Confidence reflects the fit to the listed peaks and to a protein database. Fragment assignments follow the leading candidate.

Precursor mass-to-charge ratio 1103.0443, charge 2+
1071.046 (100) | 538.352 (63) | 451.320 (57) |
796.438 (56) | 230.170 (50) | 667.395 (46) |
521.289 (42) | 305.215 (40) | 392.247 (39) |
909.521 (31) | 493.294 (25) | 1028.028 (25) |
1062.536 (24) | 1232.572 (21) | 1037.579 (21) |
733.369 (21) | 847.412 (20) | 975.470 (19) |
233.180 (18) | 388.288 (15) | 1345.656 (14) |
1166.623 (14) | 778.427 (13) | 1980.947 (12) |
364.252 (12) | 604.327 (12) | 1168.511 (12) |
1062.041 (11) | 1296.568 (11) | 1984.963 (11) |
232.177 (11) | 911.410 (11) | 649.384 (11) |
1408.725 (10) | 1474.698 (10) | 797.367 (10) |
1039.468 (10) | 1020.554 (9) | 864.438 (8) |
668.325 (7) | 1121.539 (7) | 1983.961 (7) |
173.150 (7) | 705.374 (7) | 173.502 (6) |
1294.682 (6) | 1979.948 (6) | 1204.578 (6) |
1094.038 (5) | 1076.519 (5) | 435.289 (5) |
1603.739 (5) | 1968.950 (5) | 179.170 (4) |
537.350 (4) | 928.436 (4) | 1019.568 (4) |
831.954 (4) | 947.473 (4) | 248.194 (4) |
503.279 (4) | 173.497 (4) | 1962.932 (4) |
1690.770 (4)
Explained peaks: [(305.22, "whole tag"), (364.25, "a1+"), (392.25, "b1+"), (451.32, "y1+"), (493.29, "a2+"), (503.28, "b2-H2O+"), (521.29, "b2+"), (538.35, "y2+"), (604.33, "b3-CH4SO+"), (649.38, "y3-H2O+"), (667.40, "y3+"), (668.33, "b3+"), (733.37, "b4-CH4SO+"), (778.43, "y4-H2O+"), (796.44, "y4+"), (797.37, "b4+"), (847.41, "b5-CH4SO+"), (909.52, "y5+"), (911.41, "b5+"), (975.47, "b6-CH4SO+"), (1019.57, "y6-H2O+"), (1020.55, "y6-NH3+"), (1037.58, "y6+"), (1039.47, "b6+"), (1071.05, "precursor-CH4SO++"), (1094.04, "precursor-H2O++"), (1166.62, "y7+"), (1168.51, "b7+"), (1232.57, "b8-CH4SO+"), (1294.68, "y8+"), (1296.57, "b8+"), (1345.66, "b9-CH4SO+"), (1408.73, "y9+"), (1474.70, "b10-CH4SO+"), (1603.74, "b11-CH4SO+"), (1690.77, "b12-CH4SO+")]
Peptide candidates:
- [+304.2071]-SEM[+15.9949]ENQEQIEESK[+304.2071] - 0.99
Molecular formula: C78[13C]14H151N19[15N]4O36S; Monoisotopic mass: 2204.0764 Da; Mass error: -1.1 ppm; Share of listed intensity explained: 74%; Cleavages seen: 12 of 12; Protein match: Protein disulfide-isomerase TMX3 (Tmx3, M0R402); Protein positions: 432-444; Protein's organism: Rattus norvegicus; Measured neutral mass: 2204.074 Da; Stretches of unproven order: none

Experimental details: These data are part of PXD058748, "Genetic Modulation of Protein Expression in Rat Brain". Species sampled: Rattus norvegicus. Recorded for this sample: material: whole brain. Protease: trypsin. Tandem mass spectra were obtained on Orbitrap Fusion by means of HCD fragmentation.